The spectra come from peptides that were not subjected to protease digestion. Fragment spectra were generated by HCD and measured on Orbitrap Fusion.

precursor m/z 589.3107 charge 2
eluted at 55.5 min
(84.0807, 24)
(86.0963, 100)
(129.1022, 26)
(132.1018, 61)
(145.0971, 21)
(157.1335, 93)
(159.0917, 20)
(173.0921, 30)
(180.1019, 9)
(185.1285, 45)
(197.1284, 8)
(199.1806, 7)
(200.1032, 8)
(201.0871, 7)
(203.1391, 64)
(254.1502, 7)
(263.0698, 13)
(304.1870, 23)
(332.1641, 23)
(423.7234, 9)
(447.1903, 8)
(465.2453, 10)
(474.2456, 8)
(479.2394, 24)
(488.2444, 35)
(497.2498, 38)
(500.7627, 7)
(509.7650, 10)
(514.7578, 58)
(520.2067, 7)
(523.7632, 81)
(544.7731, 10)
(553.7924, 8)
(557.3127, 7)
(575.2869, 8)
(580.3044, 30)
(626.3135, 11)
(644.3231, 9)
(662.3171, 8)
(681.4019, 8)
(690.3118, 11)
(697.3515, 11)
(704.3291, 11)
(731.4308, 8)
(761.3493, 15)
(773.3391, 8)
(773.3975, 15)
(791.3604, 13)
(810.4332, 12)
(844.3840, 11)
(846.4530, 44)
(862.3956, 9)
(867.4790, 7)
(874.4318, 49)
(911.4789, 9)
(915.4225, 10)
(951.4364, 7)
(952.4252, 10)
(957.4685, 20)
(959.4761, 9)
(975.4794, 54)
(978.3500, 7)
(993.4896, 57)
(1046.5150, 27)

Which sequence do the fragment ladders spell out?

The precursor has m/z 589.3107 and charge 2+, which gives a neutral mass of 1176.607 Da.

The y series is read from the C-terminus and starts from water plus a proton (19.018):
y1 132.1018: +113.0840 = L/I
y2 203.1391: +71.0373 = A
y3 304.1870: +101.0479 = T
y? 731.4308: +427.2438 = a stretch of undetermined residues
y? 846.4530: +115.0222 = D
y? 993.4896: +147.0366 = M(+15.99)
Step from the last y ion to MH+: 184.12 = a gap that may be A + L/I (this step gives no order)

Start at 1.007 (a proton) and follow the b series from the N-terminus:
b2 185.1285: +184.1212 = a gap that may be A + L/I (this step gives no order)
b3 332.1641: +147.0356 = M(+15.99)
b4 447.1903: +115.0262 = D
b5 575.2869: +128.0966 = K
b6 704.3291: +129.0422 = E
b7 761.3493: +57.0202 = G
b8 874.4318: +113.0825 = L/I
b9 975.4794: +101.0476 = T
b10 1046.5150: +71.0356 = A
MH+ - H2O - last b ion: 113.09 = L/I

What the steps support is <184.1212>M[Oxidation]DKEGLTAL; they leave the rest open. Read L as L or I.

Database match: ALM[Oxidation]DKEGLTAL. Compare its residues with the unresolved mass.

184.1212: AL, 184.121 by calculation
Whole peptide: calculated 1176.606 Da, measured 1176.607.

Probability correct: 99%
Peak assignments: imm L/I = 86.10, a2 = 157.13, b10++ = 523.76, y2 = 203.14, y1 = 132.10, b10-H2O++ = 514.76, y9 = 993.49, b9 = 975.48, b8 = 874.43, b2 = 185.13, y8 = 846.45, y9++ = 497.25, b9++ = 488.24, p-H2O++ = 580.30, int(TA) = 173.09, b10 = 1046.52, imm K-NH3 = 84.08, b9-H2O++ = 479.24, y3 = 304.19, b3 = 332.16, int(TA-CO) = 145.10, b9-H2O = 957.47, b7 = 761.35, int(M[Oxidation]D) = 263.07, b8-CH4SO = 810.43, b7-CH4SO = 697.35, b6 = 704.33, b9-CH4SO = 911.48, b5 = 575.29, y10++ = 553.79, y7 = 731.43, b4 = 447.19, p-CH4SO++ = 557.31, int(M[Oxidation]DKE) = 520.21